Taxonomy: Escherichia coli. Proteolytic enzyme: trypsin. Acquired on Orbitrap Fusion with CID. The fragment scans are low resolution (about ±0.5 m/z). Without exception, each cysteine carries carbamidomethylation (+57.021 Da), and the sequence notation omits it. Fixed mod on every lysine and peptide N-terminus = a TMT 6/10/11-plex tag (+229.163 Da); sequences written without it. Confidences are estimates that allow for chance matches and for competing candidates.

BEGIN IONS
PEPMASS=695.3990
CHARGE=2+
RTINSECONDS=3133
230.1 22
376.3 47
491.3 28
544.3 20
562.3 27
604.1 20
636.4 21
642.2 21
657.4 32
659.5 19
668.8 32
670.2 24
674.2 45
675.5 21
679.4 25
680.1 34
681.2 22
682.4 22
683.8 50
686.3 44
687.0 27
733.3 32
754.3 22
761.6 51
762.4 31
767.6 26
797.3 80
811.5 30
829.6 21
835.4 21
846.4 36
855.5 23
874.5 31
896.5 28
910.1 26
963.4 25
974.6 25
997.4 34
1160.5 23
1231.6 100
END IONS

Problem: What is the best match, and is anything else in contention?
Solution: WQLPAAVYGR
Confidence: confident

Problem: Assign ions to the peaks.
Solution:
b2: 544.3
y6: 636.4
b3: 657.4
prec-H2O 2+: 686.3
y7: 733.3
b4: 754.3
y8: 846.4
b6: 896.5
y9: 974.6

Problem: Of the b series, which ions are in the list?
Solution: b2, b3, b4 and b6.